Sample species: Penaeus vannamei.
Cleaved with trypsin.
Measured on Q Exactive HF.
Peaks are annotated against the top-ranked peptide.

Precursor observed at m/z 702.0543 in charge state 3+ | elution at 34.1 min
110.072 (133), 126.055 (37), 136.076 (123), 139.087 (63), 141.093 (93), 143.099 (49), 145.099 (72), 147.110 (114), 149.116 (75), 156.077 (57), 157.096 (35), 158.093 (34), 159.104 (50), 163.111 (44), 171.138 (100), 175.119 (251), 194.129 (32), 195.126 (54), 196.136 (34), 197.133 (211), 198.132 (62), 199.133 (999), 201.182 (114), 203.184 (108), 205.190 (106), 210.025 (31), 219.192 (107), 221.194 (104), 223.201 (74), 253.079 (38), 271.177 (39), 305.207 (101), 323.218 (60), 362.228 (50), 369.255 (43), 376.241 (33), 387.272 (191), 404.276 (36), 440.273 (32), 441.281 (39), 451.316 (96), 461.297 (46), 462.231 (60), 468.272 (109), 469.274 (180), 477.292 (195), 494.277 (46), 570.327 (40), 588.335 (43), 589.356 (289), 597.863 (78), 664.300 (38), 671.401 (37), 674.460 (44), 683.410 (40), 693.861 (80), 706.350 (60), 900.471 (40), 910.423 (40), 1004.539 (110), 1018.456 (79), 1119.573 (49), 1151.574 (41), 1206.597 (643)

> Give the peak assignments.
y(1)-NH3 = 158.093, y(1) = 175.119, b(1)(2+) = 369.255, y(4) = 462.231, b(3)(2+) = 477.292, b(5)-NH3(2+) = 589.356, b(5)(2+) = 597.863, y(6) = 664.300, b(6)(2+) = 671.401, y(8) = 910.423, y(10) = 1151.574

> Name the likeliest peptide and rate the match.
* [iTRAQ8plex]-K[iTRAQ8plex]TDLQFVSDESAR | 99%

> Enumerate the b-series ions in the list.
b1, b3, b5 and b6.

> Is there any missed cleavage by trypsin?
1 found, after K1.

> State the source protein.
Uncharacterized protein (C7M84_021666, A0A423U8G6), residues 546 to 558 (other genes whose proteins hold it: 1).